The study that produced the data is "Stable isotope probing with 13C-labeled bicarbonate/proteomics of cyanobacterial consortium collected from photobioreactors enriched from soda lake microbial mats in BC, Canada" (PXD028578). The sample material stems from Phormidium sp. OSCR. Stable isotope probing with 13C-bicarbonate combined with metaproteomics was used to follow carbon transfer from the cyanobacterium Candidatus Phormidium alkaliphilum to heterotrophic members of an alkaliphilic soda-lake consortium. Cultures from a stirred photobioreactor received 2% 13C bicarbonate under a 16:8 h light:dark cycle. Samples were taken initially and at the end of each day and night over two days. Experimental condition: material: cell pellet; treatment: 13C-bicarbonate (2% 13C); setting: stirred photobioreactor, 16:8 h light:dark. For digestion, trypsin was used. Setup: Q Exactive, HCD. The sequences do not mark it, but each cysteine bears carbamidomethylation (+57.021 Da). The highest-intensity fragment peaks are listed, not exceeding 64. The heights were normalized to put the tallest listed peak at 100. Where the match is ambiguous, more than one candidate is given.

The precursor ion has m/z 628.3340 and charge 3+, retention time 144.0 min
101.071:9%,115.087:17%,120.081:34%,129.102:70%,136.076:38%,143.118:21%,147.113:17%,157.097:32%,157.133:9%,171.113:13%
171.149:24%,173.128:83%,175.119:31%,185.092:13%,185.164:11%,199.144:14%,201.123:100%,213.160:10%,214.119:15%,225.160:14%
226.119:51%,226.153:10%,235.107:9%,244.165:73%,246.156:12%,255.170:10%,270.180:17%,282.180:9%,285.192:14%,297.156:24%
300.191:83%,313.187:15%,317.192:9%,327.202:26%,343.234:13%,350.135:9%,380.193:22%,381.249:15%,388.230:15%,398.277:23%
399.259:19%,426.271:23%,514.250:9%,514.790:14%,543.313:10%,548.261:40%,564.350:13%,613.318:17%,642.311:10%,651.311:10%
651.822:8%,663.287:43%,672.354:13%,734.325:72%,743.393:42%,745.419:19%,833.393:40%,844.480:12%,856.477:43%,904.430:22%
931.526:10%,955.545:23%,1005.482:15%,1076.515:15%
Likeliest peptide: GVLGVGVPQATAVADCAAAR (99%)
Modifications: only the fixed ones
Formula: C79H135N25O26S
Theoretical neutral mass: 1881.9731 Da
Precursor error: +3.8 ppm
Share of listed intensity explained: 38%
Bond coverage: 16 of 19
Protein: IMP dehydrogenase family protein (Osc7112_1952, K9VGQ7)
Position in protein: 226-245
Measured neutral mass: 1881.980 Da
Fragment matches: imm Q (101.071), a2 (129.102), b2 (157.097), y1 (175.119), GVG internal (214.119), y2 (246.156), b3 (270.180), PQA internal (297.156), GVGV internal (313.187), y3 (317.192), b4 (327.202), y4 (388.230), a5 (398.277), b5 (426.271), y5 (548.261), b7-H2O (564.350), y13-H2O++ (642.311), y13++ (651.311), y6 (663.287), y7 (734.325), y8 (833.393), y9 (904.430), y10 (1005.482), y11 (1076.515)